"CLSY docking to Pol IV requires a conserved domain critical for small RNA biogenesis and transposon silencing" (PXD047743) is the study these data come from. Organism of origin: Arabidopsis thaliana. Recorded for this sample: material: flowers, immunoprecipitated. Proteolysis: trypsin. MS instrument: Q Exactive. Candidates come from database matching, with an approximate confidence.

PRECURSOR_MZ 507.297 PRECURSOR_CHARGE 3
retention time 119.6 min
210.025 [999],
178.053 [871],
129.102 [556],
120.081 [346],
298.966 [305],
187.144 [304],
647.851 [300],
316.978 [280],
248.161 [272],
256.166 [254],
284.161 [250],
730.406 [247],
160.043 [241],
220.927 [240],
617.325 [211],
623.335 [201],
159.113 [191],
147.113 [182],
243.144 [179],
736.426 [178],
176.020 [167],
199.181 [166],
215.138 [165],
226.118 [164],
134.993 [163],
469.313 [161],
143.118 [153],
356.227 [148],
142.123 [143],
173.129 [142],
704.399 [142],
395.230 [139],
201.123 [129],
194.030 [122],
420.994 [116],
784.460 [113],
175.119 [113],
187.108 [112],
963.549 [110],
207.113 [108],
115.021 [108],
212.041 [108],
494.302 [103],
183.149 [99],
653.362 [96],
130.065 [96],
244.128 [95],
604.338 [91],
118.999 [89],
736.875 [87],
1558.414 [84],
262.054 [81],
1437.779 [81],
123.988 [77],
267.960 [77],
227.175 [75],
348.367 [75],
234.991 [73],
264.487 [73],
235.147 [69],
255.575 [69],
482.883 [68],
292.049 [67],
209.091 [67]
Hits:
1) LTVDKNLIEVFTK - 99%
PTMs: none | Intensity explained: 24% | Cleavages seen: 8 of 12 | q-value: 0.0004 | Source protein: ATPase 11, plasma membrane-type (AHA11, Q9LV11) | Protein's organism: Arabidopsis thaliana
Fragment assignments: 129.102 y1-H2O; 120.081 imm(F); 187.144 a2; 248.161 y2; 623.335 y5; 147.113 y1; 736.426 y6; 215.138 b2; 395.230 y3; 784.460 b7; 963.549 y8; 494.302 y4; 653.362 y11++